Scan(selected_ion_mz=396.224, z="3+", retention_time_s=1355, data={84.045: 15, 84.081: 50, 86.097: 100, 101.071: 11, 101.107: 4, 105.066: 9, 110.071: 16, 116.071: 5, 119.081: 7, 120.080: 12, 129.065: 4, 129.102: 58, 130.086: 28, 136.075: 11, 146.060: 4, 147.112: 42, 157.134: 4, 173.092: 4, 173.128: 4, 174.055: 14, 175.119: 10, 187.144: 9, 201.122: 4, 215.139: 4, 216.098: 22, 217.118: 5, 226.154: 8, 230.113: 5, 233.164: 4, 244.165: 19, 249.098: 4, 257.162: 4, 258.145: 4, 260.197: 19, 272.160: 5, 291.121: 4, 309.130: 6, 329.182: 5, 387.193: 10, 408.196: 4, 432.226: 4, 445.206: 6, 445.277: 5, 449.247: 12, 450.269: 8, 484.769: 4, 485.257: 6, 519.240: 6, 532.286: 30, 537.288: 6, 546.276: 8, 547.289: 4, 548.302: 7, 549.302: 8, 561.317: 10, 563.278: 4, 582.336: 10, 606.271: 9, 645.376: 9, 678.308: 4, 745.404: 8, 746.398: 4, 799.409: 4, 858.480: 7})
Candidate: ISQLYHAVQK [99%]
PTMs: none; Formula: C54H87N15O15; Calculated monoisotopic mass: 1185.6506 Da; Share of listed intensity explained: 54%; Neutral mass: 1185.650 Da; Residues the ladder does not order: A7-Q9
Assigned peaks:
y1	147.112
y4	445.277
y5	582.336
y6	745.404
y7	858.480
y9^2	537.288
b2	201.122
b3	329.182
y1-18	129.102
y1-17	130.086
y2-18	257.162
y2-17	258.145
y8-17^2	485.257
a2	173.128
imm Q-17	84.045
imm K-17	84.081
imm L/I	86.097
imm Q	101.071
imm K	101.107
imm H	110.071
imm Y	136.075

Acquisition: The sample was obtained from Maribacter sp. MAR_2009_72. The sample: strain: MAR_2009_72 (DSM 29384); material: cells; medium: HaHa_100V with 0.3 g/L casamino acids; treatment: galactose; dose: 2 g/L; time: harvest at OD600 0.25. Cleaved with trypsin. Measured on Q Exactive HF (HCD).